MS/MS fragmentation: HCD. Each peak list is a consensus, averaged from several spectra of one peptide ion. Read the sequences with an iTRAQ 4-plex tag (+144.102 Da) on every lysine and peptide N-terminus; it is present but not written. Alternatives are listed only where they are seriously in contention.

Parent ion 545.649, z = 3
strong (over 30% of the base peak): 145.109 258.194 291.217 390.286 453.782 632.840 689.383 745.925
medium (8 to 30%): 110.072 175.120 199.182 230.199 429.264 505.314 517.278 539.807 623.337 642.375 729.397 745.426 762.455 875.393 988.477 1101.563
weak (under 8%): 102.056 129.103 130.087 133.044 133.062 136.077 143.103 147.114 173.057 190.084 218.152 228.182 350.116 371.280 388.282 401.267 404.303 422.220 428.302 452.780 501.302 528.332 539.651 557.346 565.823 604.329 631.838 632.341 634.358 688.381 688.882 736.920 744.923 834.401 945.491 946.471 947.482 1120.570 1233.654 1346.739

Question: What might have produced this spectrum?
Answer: LLGEGDKEDVK [99%]

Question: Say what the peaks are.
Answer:
102.06	Imm-E
145.11	whole tag
173.06	int(GD)
230.20	a1
258.19	b1
291.22	y1
371.28	b2
390.29	y2
428.30	b3
453.78	y5++
501.30	b7++
505.31	y3
517.28	int(DKE)
539.65	prec-H2O+++
539.81	y7++
557.35	b4
565.82	b8++
604.33	y8++
623.34	b9++
632.84	y9++
634.36	y4
689.38	y10++
729.40	b6

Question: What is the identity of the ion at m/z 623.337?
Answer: m/z 623.337: b9++, the first 9 residues (LLGEGDKED), charge 2+.

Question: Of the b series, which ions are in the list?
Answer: b1, b2, b3, b4, b6, b7, b8 and b9.